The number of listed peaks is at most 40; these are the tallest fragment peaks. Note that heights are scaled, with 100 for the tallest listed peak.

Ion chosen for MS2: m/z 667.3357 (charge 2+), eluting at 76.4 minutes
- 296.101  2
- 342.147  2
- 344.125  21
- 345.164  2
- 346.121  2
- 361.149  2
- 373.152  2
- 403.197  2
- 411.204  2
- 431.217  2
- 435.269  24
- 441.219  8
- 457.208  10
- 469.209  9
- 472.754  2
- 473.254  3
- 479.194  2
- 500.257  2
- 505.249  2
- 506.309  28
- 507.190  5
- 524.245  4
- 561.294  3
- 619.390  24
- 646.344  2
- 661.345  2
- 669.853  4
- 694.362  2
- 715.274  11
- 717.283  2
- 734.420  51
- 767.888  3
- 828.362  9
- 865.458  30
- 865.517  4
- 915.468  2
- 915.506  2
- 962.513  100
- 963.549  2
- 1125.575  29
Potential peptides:
1) [Glu->pyro-Glu]-EPYPMDLAFLR [0.75]
2) none of these [0.25]
Precursor neutral mass: 1332.657 Da
Assigned peaks:
* 435.269 = y3+
* 506.309 = y4+
* 619.390 = y5+
* 734.420 = y6+
* 865.458 = y7+
* 962.513 = y8+
* 1125.575 = y9+
* 469.209 = b4+
* 715.274 = b6+
* 828.362 = b7+
* 472.754 = y8-H2O++
* 344.125 = internal-PMD
* 457.208 = internal-PMDL
* 507.190 = internal-YPMD
* 473.254 = y8-H2O++ isotope

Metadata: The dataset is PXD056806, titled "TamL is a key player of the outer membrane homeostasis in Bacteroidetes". The analysed material came from Flavobacterium johnsoniae. Recorded for this sample: medium: CYE medium. Enzyme used for proteolysis: trypsin. Spectra from timsTOF Pro.